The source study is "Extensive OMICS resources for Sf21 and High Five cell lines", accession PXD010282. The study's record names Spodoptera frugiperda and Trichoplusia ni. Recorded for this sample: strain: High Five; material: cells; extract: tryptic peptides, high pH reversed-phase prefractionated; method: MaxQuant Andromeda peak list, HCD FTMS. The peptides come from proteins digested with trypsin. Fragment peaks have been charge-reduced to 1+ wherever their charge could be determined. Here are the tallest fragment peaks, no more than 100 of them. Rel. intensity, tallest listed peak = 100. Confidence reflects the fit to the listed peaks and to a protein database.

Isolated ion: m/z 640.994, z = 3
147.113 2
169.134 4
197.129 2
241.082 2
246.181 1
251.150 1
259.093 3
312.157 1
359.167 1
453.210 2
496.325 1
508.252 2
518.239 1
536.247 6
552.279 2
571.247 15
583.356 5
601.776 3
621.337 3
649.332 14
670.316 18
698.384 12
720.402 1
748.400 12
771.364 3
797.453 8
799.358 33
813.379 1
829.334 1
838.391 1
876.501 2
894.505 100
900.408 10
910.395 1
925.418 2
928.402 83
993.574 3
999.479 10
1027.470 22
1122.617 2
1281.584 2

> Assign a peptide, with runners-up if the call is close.
DRSPDVEEVPVDSHLVK
Estimated confidence: secure

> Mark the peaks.
- 147.113: y1
- 246.181: y2
- 496.325: y4
- 583.356: y5
- 698.384: y6
- 797.453: y7
- 894.505: y8
- 993.574: y9
- 1122.617: y10
- 359.167: b3
- 571.247: b5
- 670.316: b6
- 799.358: b7
- 928.402: b8
- 1027.470: b9
- 876.501: y8-18
- 910.395: b8-18
- 771.364: a7
- 900.408: a8
- 999.479: a9
- 169.134: int(VP-28)
- 197.129: int(VP)
- 241.082: int(EE-18)
- 251.150: int(HL)
- 259.093: int(EE)
- 312.157: int(PDV)
- 453.210: int(DSHL)
- 536.247: int(PVDSH)
- 649.332: int(PVDSHL)

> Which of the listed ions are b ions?
b3, b5, b6, b7, b8 and b9.